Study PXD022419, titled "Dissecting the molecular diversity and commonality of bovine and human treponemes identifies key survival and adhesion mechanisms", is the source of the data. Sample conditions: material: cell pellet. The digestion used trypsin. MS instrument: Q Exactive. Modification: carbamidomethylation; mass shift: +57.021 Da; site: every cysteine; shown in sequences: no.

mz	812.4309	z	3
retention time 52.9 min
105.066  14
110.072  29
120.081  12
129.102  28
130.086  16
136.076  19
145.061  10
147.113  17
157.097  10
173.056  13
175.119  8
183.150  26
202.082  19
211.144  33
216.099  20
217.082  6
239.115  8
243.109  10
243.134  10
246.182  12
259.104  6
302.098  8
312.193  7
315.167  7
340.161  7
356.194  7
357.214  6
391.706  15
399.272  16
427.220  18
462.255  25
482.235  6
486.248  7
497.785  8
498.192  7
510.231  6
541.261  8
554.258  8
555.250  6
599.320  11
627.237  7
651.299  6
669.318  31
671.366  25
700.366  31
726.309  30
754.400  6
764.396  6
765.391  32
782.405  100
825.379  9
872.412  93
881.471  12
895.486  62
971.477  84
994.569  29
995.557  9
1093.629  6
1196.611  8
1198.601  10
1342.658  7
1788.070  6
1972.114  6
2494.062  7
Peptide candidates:
#1 LPLTDNQIVVGSNIVGDTHSEVK | 95%
Molecular formula: C105H175N29O37; Error: +0.2 ppm; Matched intensity: 73%; Source protein: ABC3 transporter permease protein domain-containing protein (HMPREF9195_02233, A0AA87TE22); Order taken from the database: L1-P2, L3-Q7, G11-S12, N13-I14, G16-D17, S20-E21
Peak identities: {"110.07": "Imm-H", "129.10": "y1-H2O", "130.09": "y1-NH3", "145.06": "int(GS)", "147.11": "y1", "157.10": "int(VG)", "173.06": "int(GD)", "183.15": "a2", "202.08": "int(SN)", "211.14": "b2", "217.08": "int(TD)", "239.12": "int(TH)", "243.11": "int(NQ)", "246.18": "y2", "259.10": "int(GSN)", "312.19": "int(PLT)", "315.17": "int(SNI)", "356.19": "int(NQI)", "357.21": "y3-H2O", "427.22": "int(PLTD)", "462.26": "y4", "486.25": "y9^2+", "541.26": "int(PLTDN)", "599.32": "y5", "669.32": "int(PLTDNQ)", "700.37": "y6", "764.40": "b7-H2O", "765.39": "b7-NH3", "782.41": "b7", "872.41": "y8", "895.49": "b8", "971.48": "y9", "994.57": "b9", "1093.63": "b10", "1198.60": "y11", "1342.66": "y13"}